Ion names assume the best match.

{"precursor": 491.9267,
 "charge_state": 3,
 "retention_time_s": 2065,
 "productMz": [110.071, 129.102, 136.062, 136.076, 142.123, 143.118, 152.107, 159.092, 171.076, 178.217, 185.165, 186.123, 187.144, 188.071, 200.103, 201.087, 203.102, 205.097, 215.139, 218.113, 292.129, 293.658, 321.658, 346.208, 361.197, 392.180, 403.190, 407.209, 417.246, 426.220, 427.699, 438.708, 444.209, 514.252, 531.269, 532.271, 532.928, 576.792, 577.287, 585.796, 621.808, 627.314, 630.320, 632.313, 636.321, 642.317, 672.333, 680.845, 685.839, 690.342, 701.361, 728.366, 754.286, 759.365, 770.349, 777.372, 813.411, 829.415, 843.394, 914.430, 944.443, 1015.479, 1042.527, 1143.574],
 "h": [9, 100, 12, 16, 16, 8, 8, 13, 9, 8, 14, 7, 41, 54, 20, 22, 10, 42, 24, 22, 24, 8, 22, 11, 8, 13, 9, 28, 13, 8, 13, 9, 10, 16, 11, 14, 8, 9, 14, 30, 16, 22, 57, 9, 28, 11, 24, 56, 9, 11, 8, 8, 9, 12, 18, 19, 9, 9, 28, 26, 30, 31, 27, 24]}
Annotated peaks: 218.113: y2+, 346.208: y3+, 417.246: y4+, 532.271: y5+, 630.320: y12++, 680.845: y13++, 215.139: b2+, 200.103: y2-H2O+, 201.087: y2-NH3+, 642.317: y6-H2O+, 621.808: y12-NH3++, 672.333: y13-NH3++, 187.144: a2+
Match: LTGDRISAQDAKQA
Certainty: highly likely
Close rivals: none
Formula: C60H104N20O23 | Intensity explained: 27% | Taxon: Homo sapiens | Observed mass: 1472.758 Da

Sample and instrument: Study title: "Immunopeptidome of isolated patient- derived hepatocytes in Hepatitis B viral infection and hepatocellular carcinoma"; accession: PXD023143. This sample is of Homo sapiens origin. Experimental condition: extract: HLA-I bound peptides (immunoprecipitation). Protease treatment was omitted before the peptides were measured. Recorded with HCD fragmentation (instrument: Orbitrap Fusion Lumos).